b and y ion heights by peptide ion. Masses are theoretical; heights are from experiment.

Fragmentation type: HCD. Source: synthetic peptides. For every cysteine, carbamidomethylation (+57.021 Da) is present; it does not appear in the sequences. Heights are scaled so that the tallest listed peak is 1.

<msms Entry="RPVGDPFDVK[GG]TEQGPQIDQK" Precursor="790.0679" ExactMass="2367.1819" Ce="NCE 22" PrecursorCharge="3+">
<peak_list>
  <ion mz="147.1128" intensity="0.130" annotation="y_1"/>
  <ion mz="275.1714" intensity="0.540" annotation="y_2"/>
  <ion mz="390.1983" intensity="0.420" annotation="y_3"/>
  <ion mz="442.7167" intensity="0.100" annotation="b_8^2"/>
  <ion mz="457.2405" intensity="0.040" annotation="y_8^2"/>
  <ion mz="492.2509" intensity="0.050" annotation="b_9^2"/>
  <ion mz="503.2824" intensity="0.150" annotation="y_4"/>
  <ion mz="525.2780" intensity="0.380" annotation="b_5"/>
  <ion mz="613.3198" intensity="0.530" annotation="b_10^2"/>
  <ion mz="663.8437" intensity="0.250" annotation="b_11^2"/>
  <ion mz="693.3546" intensity="0.240" annotation="y_11^2"/>
  <ion mz="728.3650" intensity="0.570" annotation="b_12^2"/>
  <ion mz="742.8888" intensity="0.260" annotation="y_12^2"/>
  <ion mz="769.3992" intensity="0.130" annotation="b_7"/>
  <ion mz="785.4152" intensity="0.720" annotation="y_7"/>
  <ion mz="792.3943" intensity="0.680" annotation="b_13^2"/>
  <ion mz="800.4023" intensity="0.060" annotation="y_13^2"/>
  <ion mz="820.9050" intensity="0.390" annotation="b_14^2"/>
  <ion mz="884.4261" intensity="0.440" annotation="b_8"/>
  <ion mz="913.4738" intensity="0.260" annotation="y_8"/>
  <ion mz="922.4629" intensity="0.410" annotation="y_15^2"/>
  <ion mz="933.4607" intensity="0.210" annotation="b_16^2"/>
  <ion mz="983.4945" intensity="0.500" annotation="b_9"/>
  <ion mz="990.0027" intensity="0.560" annotation="b_17^2"/>
  <ion mz="1042.5164" intensity="0.230" annotation="y_9"/>
  <ion mz="1047.5161" intensity="1.000" annotation="b_18^2"/>
  <ion mz="1106.5476" intensity="0.060" annotation="y_19^2"/>
  <ion mz="1111.5454" intensity="0.280" annotation="b_19^2"/>
  <ion mz="1143.5641" intensity="0.480" annotation="y_10"/>
  <ion mz="1225.6324" intensity="0.080" annotation="b_10"/>
  <ion mz="1385.7019" intensity="0.080" annotation="y_11"/>
</peak_list>
</msms>

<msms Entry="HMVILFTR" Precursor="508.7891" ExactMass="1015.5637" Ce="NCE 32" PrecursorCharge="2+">
<peak_list>
  <ion mz="175.1190" intensity="0.240" annotation="y_1"/>
  <ion mz="269.1067" intensity="0.590" annotation="b_2"/>
  <ion mz="276.1666" intensity="0.030" annotation="y_2"/>
  <ion mz="368.1751" intensity="0.120" annotation="b_3"/>
  <ion mz="423.2350" intensity="0.070" annotation="y_3"/>
  <ion mz="481.2592" intensity="0.070" annotation="b_4"/>
  <ion mz="536.3191" intensity="0.140" annotation="y_4"/>
  <ion mz="594.3432" intensity="0.030" annotation="b_5"/>
  <ion mz="649.4032" intensity="0.360" annotation="y_5"/>
  <ion mz="748.4716" intensity="1.000" annotation="y_6"/>
  <ion mz="879.5121" intensity="0.740" annotation="y_7"/>
</peak_list>
</msms>

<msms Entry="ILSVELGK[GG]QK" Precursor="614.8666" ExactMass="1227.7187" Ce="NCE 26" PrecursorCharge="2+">
<peak_list>
  <ion mz="147.1128" intensity="0.070" annotation="y_1"/>
  <ion mz="227.1754" intensity="0.340" annotation="b_2"/>
  <ion mz="275.1714" intensity="0.030" annotation="y_2"/>
  <ion mz="314.2074" intensity="0.100" annotation="b_3"/>
  <ion mz="458.2665" intensity="0.040" annotation="y_7^2"/>
  <ion mz="501.7826" intensity="0.260" annotation="y_8^2"/>
  <ion mz="517.3093" intensity="0.040" annotation="y_3"/>
  <ion mz="542.3184" intensity="0.070" annotation="b_5"/>
  <ion mz="558.3246" intensity="0.180" annotation="y_9^2"/>
  <ion mz="574.3307" intensity="0.360" annotation="y_4"/>
  <ion mz="655.4025" intensity="0.030" annotation="b_6"/>
  <ion mz="687.4148" intensity="0.230" annotation="y_5"/>
  <ion mz="816.4574" intensity="0.360" annotation="y_6"/>
  <ion mz="915.5258" intensity="0.170" annotation="y_7"/>
  <ion mz="1002.5579" intensity="1.000" annotation="y_8"/>
  <ion mz="1082.6205" intensity="0.030" annotation="b_9"/>
  <ion mz="1115.6418" intensity="0.040" annotation="y_9"/>
</peak_list>
</msms>

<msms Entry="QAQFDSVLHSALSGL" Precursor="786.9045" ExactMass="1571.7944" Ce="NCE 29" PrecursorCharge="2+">
<peak_list>
  <ion mz="132.1019" intensity="0.679" annotation="y_1"/>
  <ion mz="189.1234" intensity="0.849" annotation="y_2"/>
  <ion mz="200.1030" intensity="1.000" annotation="b_2"/>
  <ion mz="276.1554" intensity="0.981" annotation="y_3"/>
  <ion mz="328.1616" intensity="1.000" annotation="b_3"/>
  <ion mz="389.2395" intensity="0.264" annotation="y_4"/>
  <ion mz="460.2766" intensity="0.057" annotation="y_5"/>
  <ion mz="475.2299" intensity="0.113" annotation="b_4"/>
  <ion mz="547.3086" intensity="0.151" annotation="y_6"/>
  <ion mz="557.2698" intensity="0.132" annotation="b_10^2"/>
  <ion mz="592.7884" intensity="0.245" annotation="b_11^2"/>
  <ion mz="649.3304" intensity="0.208" annotation="b_12^2"/>
  <ion mz="684.3675" intensity="0.830" annotation="y_7"/>
  <ion mz="687.3566" intensity="0.189" annotation="y_13^2"/>
  <ion mz="797.4516" intensity="0.377" annotation="y_8"/>
  <ion mz="896.5200" intensity="0.151" annotation="y_9"/>
  <ion mz="983.5520" intensity="0.528" annotation="y_10"/>
  <ion mz="1026.5004" intensity="0.113" annotation="b_9"/>
  <ion mz="1098.5790" intensity="0.868" annotation="y_11"/>
  <ion mz="1113.5323" intensity="0.076" annotation="b_10"/>
  <ion mz="1184.5695" intensity="0.151" annotation="b_11"/>
  <ion mz="1245.6473" intensity="0.906" annotation="y_12"/>
  <ion mz="1297.6536" intensity="0.264" annotation="b_12"/>
  <ion mz="1373.7059" intensity="0.321" annotation="y_13"/>
  <ion mz="1444.7430" intensity="0.132" annotation="y_14"/>
</peak_list>
</msms>

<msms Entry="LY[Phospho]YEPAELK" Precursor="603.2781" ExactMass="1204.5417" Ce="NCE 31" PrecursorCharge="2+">
<peak_list>
  <ion mz="147.1128" intensity="0.180" annotation="y_1"/>
  <ion mz="260.1969" intensity="0.270" annotation="y_2"/>
  <ion mz="357.1210" intensity="0.980" annotation="b_2"/>
  <ion mz="389.2395" intensity="0.080" annotation="y_3"/>
  <ion mz="460.2766" intensity="0.040" annotation="y_4"/>
  <ion mz="520.1843" intensity="0.270" annotation="b_3"/>
  <ion mz="557.3293" intensity="1.000" annotation="y_5"/>
  <ion mz="649.2269" intensity="0.220" annotation="b_4"/>
  <ion mz="686.3719" intensity="0.170" annotation="y_6"/>
  <ion mz="746.2797" intensity="0.020" annotation="b_5"/>
  <ion mz="817.3168" intensity="0.060" annotation="b_6"/>
  <ion mz="849.4352" intensity="0.710" annotation="y_7"/>
  <ion mz="946.3594" intensity="0.090" annotation="b_7"/>
  <ion mz="1059.4435" intensity="0.020" annotation="b_8"/>
  <ion mz="1092.4650" intensity="0.440" annotation="y_8"/>
</peak_list>
</msms>

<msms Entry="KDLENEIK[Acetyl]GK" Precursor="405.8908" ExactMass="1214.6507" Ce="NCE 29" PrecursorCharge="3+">
<peak_list>
  <ion mz="147.1128" intensity="0.090" annotation="y_1"/>
  <ion mz="204.1343" intensity="0.260" annotation="y_2"/>
  <ion mz="244.1292" intensity="0.080" annotation="b_2"/>
  <ion mz="244.1656" intensity="0.040" annotation="y_4^2"/>
  <ion mz="357.2133" intensity="0.160" annotation="b_3"/>
  <ion mz="374.2398" intensity="1.000" annotation="y_3"/>
  <ion mz="486.2558" intensity="0.100" annotation="b_4"/>
  <ion mz="487.3239" intensity="0.270" annotation="y_4"/>
  <ion mz="600.2988" intensity="0.080" annotation="b_5"/>
  <ion mz="616.3665" intensity="0.040" annotation="y_5"/>
  <ion mz="729.3414" intensity="0.130" annotation="b_6"/>
  <ion mz="842.4254" intensity="0.020" annotation="b_7"/>
</peak_list>
</msms>

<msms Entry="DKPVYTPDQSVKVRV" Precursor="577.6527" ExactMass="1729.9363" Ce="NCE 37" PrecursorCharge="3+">
<peak_list>
  <ion mz="244.1292" intensity="0.150" annotation="b_2"/>
  <ion mz="251.1790" intensity="0.020" annotation="y_4^2"/>
  <ion mz="274.1874" intensity="0.100" annotation="y_2"/>
  <ion mz="300.7132" intensity="0.020" annotation="y_5^2"/>
  <ion mz="344.2292" intensity="0.030" annotation="y_6^2"/>
  <ion mz="373.2558" intensity="0.130" annotation="y_3"/>
  <ion mz="408.2585" intensity="0.110" annotation="y_7^2"/>
  <ion mz="440.2504" intensity="0.020" annotation="b_4"/>
  <ion mz="465.7720" intensity="0.080" annotation="y_8^2"/>
  <ion mz="501.3507" intensity="0.260" annotation="y_4"/>
  <ion mz="514.2984" intensity="1.000" annotation="y_9^2"/>
  <ion mz="564.8222" intensity="0.310" annotation="y_10^2"/>
  <ion mz="600.4191" intensity="0.120" annotation="y_5"/>
  <ion mz="603.3137" intensity="0.010" annotation="b_5"/>
  <ion mz="646.3539" intensity="0.180" annotation="y_11^2"/>
  <ion mz="687.4512" intensity="0.210" annotation="y_6"/>
  <ion mz="695.8881" intensity="0.070" annotation="y_12^2"/>
  <ion mz="704.3614" intensity="0.020" annotation="b_6"/>
  <ion mz="744.4145" intensity="0.070" annotation="y_13^2"/>
  <ion mz="815.5098" intensity="0.260" annotation="y_7"/>
  <ion mz="930.5367" intensity="0.120" annotation="y_8"/>
  <ion mz="1027.5895" intensity="0.740" annotation="y_9"/>
  <ion mz="1128.6372" intensity="0.160" annotation="y_10"/>
  <ion mz="1291.7004" intensity="0.210" annotation="y_11"/>
  <ion mz="1390.7689" intensity="0.040" annotation="y_12"/>
</peak_list>
</msms>

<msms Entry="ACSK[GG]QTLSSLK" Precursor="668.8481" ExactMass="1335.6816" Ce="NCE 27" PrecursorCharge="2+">
<peak_list>
  <ion mz="147.1128" intensity="0.330" annotation="y_1"/>
  <ion mz="232.0750" intensity="0.390" annotation="b_2"/>
  <ion mz="260.1969" intensity="0.070" annotation="y_2"/>
  <ion mz="319.1071" intensity="0.060" annotation="b_3"/>
  <ion mz="347.2289" intensity="0.110" annotation="y_3"/>
  <ion mz="434.2609" intensity="0.380" annotation="y_4"/>
  <ion mz="509.7982" intensity="0.080" annotation="y_8^2"/>
  <ion mz="547.3450" intensity="0.150" annotation="y_5"/>
  <ion mz="553.3142" intensity="0.470" annotation="y_9^2"/>
  <ion mz="561.2449" intensity="0.060" annotation="b_4"/>
  <ion mz="633.3295" intensity="0.360" annotation="y_10^2"/>
  <ion mz="648.3926" intensity="0.300" annotation="y_6"/>
  <ion mz="689.3035" intensity="0.080" annotation="b_5"/>
  <ion mz="776.4512" intensity="0.470" annotation="y_7"/>
  <ion mz="790.3512" intensity="0.060" annotation="b_6"/>
  <ion mz="903.4353" intensity="0.150" annotation="b_7"/>
  <ion mz="1018.5891" intensity="0.280" annotation="y_8"/>
  <ion mz="1077.4994" intensity="0.060" annotation="b_9"/>
  <ion mz="1105.6212" intensity="1.000" annotation="y_9"/>
  <ion mz="1190.5834" intensity="0.110" annotation="b_10"/>
</peak_list>
</msms>

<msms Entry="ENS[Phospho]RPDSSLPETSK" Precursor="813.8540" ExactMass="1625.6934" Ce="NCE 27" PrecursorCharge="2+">
<peak_list>
  <ion mz="147.1128" intensity="0.100" annotation="y_1"/>
  <ion mz="234.1448" intensity="0.240" annotation="y_2"/>
  <ion mz="335.1925" intensity="0.300" annotation="y_3"/>
  <ion mz="464.2351" intensity="0.030" annotation="y_4"/>
  <ion mz="561.2878" intensity="1.000" annotation="y_5"/>
  <ion mz="567.1923" intensity="0.050" annotation="b_4"/>
  <ion mz="608.8120" intensity="0.210" annotation="y_11^2"/>
  <ion mz="674.3719" intensity="0.060" annotation="y_6"/>
  <ion mz="692.3112" intensity="0.080" annotation="y_12^2"/>
  <ion mz="697.2852" intensity="0.020" annotation="b_12^2"/>
  <ion mz="749.3327" intensity="0.040" annotation="y_13^2"/>
  <ion mz="761.4039" intensity="0.040" annotation="y_7"/>
  <ion mz="779.2720" intensity="0.070" annotation="b_6"/>
  <ion mz="848.4360" intensity="0.270" annotation="y_8"/>
  <ion mz="1060.5157" intensity="0.220" annotation="y_10"/>
  <ion mz="1066.4200" intensity="0.130" annotation="b_9"/>
  <ion mz="1216.6168" intensity="0.020" annotation="y_11"/>
  <ion mz="1292.5155" intensity="0.030" annotation="b_11"/>
  <ion mz="1383.6151" intensity="0.020" annotation="y_12"/>
  <ion mz="1480.5952" intensity="0.020" annotation="b_13"/>
</peak_list>
</msms>

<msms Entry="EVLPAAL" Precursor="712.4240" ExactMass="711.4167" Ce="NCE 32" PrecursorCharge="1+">
<peak_list>
  <ion mz="132.1019" intensity="0.040" annotation="y_1"/>
  <ion mz="203.1390" intensity="0.110" annotation="y_2"/>
  <ion mz="229.1183" intensity="0.250" annotation="b_2"/>
  <ion mz="274.1761" intensity="0.050" annotation="y_3"/>
  <ion mz="342.2024" intensity="0.060" annotation="b_3"/>
  <ion mz="371.2289" intensity="1.000" annotation="y_4"/>
  <ion mz="439.2551" intensity="0.030" annotation="b_4"/>
  <ion mz="484.3130" intensity="0.110" annotation="y_5"/>
  <ion mz="510.2922" intensity="0.060" annotation="b_5"/>
  <ion mz="581.3293" intensity="0.110" annotation="b_6"/>
</peak_list>
</msms>

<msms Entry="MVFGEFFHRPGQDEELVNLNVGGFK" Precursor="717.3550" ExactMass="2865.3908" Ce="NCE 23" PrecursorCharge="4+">
<peak_list>
  <ion mz="147.1128" intensity="0.020" annotation="y_1"/>
  <ion mz="231.1162" intensity="0.120" annotation="b_2"/>
  <ion mz="351.2027" intensity="0.020" annotation="y_3"/>
  <ion mz="367.7134" intensity="0.040" annotation="y_7^2"/>
  <ion mz="408.2242" intensity="0.200" annotation="y_4"/>
  <ion mz="424.7349" intensity="0.080" annotation="y_8^2"/>
  <ion mz="474.2691" intensity="0.040" annotation="y_9^2"/>
  <ion mz="507.2926" intensity="0.120" annotation="y_5"/>
  <ion mz="602.9350" intensity="0.120" annotation="b_15^3"/>
  <ion mz="621.3355" intensity="0.420" annotation="y_6"/>
  <ion mz="640.6297" intensity="0.040" annotation="b_16^3"/>
  <ion mz="734.4196" intensity="0.260" annotation="y_7"/>
  <ion mz="749.3615" intensity="0.040" annotation="b_19^3"/>
  <ion mz="774.8563" intensity="0.040" annotation="b_13^2"/>
  <ion mz="830.4118" intensity="0.020" annotation="y_22^3"/>
  <ion mz="839.3776" intensity="0.040" annotation="b_14^2"/>
  <ion mz="848.4625" intensity="0.700" annotation="y_8"/>
  <ion mz="879.4346" intensity="0.160" annotation="y_23^3"/>
  <ion mz="903.8989" intensity="0.720" annotation="b_15^2"/>
  <ion mz="907.4357" intensity="0.040" annotation="b_24^3"/>
  <ion mz="912.4574" intensity="0.040" annotation="y_24^3"/>
  <ion mz="947.5309" intensity="0.120" annotation="y_9"/>
  <ion mz="960.4409" intensity="1.000" annotation="b_16^2"/>
  <ion mz="1009.9751" intensity="0.280" annotation="b_17^2"/>
  <ion mz="1066.9966" intensity="0.280" annotation="b_18^2"/>
  <ion mz="1180.5601" intensity="0.020" annotation="b_20^2"/>
</peak_list>
</msms>

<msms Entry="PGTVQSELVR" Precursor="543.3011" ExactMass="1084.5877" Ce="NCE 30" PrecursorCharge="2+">
<peak_list>
  <ion mz="155.0815" intensity="0.280" annotation="b_2"/>
  <ion mz="175.1190" intensity="0.200" annotation="y_1"/>
  <ion mz="256.1292" intensity="0.420" annotation="b_3"/>
  <ion mz="274.1874" intensity="0.040" annotation="y_2"/>
  <ion mz="355.1976" intensity="0.170" annotation="b_4"/>
  <ion mz="366.2060" intensity="0.020" annotation="y_6^2"/>
  <ion mz="387.2714" intensity="0.090" annotation="y_3"/>
  <ion mz="415.7402" intensity="0.030" annotation="y_7^2"/>
  <ion mz="483.2562" intensity="0.080" annotation="b_5"/>
  <ion mz="516.3140" intensity="0.110" annotation="y_4"/>
  <ion mz="570.2882" intensity="0.020" annotation="b_6"/>
  <ion mz="603.3461" intensity="0.540" annotation="y_5"/>
  <ion mz="699.3308" intensity="0.030" annotation="b_7"/>
  <ion mz="731.4046" intensity="1.000" annotation="y_6"/>
  <ion mz="812.4149" intensity="0.030" annotation="b_8"/>
  <ion mz="830.4730" intensity="0.400" annotation="y_7"/>
  <ion mz="911.4833" intensity="0.030" annotation="b_9"/>
  <ion mz="931.5208" intensity="0.320" annotation="y_8"/>
  <ion mz="988.5422" intensity="0.700" annotation="y_9"/>
</peak_list>
</msms>

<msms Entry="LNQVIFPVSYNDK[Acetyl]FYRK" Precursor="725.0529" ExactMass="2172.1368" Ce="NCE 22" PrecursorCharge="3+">
<peak_list>
  <ion mz="147.1128" intensity="0.010" annotation="y_1"/>
  <ion mz="228.1343" intensity="0.110" annotation="b_2"/>
  <ion mz="356.1928" intensity="0.170" annotation="b_3"/>
  <ion mz="455.2613" intensity="0.100" annotation="b_4"/>
  <ion mz="568.3453" intensity="0.050" annotation="b_5"/>
  <ion mz="681.3461" intensity="0.010" annotation="y_10^2"/>
  <ion mz="715.4138" intensity="0.040" annotation="b_6"/>
  <ion mz="729.8724" intensity="0.340" annotation="y_11^2"/>
  <ion mz="803.4066" intensity="0.500" annotation="y_12^2"/>
  <ion mz="859.9487" intensity="1.000" annotation="y_13^2"/>
  <ion mz="909.4828" intensity="0.500" annotation="y_14^2"/>
  <ion mz="973.5121" intensity="0.400" annotation="y_15^2"/>
  <ion mz="1030.5337" intensity="0.060" annotation="y_16^2"/>
  <ion mz="1458.7375" intensity="0.010" annotation="y_11"/>
</peak_list>
</msms>

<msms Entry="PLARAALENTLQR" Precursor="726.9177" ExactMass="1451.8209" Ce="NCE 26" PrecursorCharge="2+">
<peak_list>
  <ion mz="175.1190" intensity="1.000" annotation="y_1"/>
  <ion mz="211.1441" intensity="0.220" annotation="b_2"/>
  <ion mz="282.1812" intensity="0.100" annotation="b_3"/>
  <ion mz="303.1775" intensity="0.100" annotation="y_2"/>
  <ion mz="416.2616" intensity="0.060" annotation="y_3"/>
  <ion mz="438.2823" intensity="0.350" annotation="b_4"/>
  <ion mz="468.7667" intensity="0.080" annotation="b_9^2"/>
  <ion mz="509.3195" intensity="0.060" annotation="b_5"/>
  <ion mz="517.3093" intensity="0.050" annotation="y_4"/>
  <ion mz="519.2905" intensity="0.170" annotation="b_10^2"/>
  <ion mz="580.3566" intensity="0.090" annotation="b_6"/>
  <ion mz="586.3307" intensity="0.080" annotation="y_10^2"/>
  <ion mz="621.8493" intensity="0.180" annotation="y_11^2"/>
  <ion mz="631.3522" intensity="0.650" annotation="y_5"/>
  <ion mz="639.8619" intensity="0.100" annotation="b_12^2"/>
  <ion mz="678.3913" intensity="0.100" annotation="y_12^2"/>
  <ion mz="693.4406" intensity="0.110" annotation="b_7"/>
  <ion mz="760.3948" intensity="0.140" annotation="y_6"/>
  <ion mz="822.4832" intensity="0.480" annotation="b_8"/>
  <ion mz="873.4789" intensity="0.180" annotation="y_7"/>
  <ion mz="936.5261" intensity="0.090" annotation="b_9"/>
  <ion mz="944.5160" intensity="0.250" annotation="y_8"/>
  <ion mz="1015.5531" intensity="0.380" annotation="y_9"/>
  <ion mz="1037.5739" intensity="0.130" annotation="b_10"/>
  <ion mz="1150.6578" intensity="0.250" annotation="b_11"/>
  <ion mz="1278.7164" intensity="0.390" annotation="b_12"/>
</peak_list>
</msms>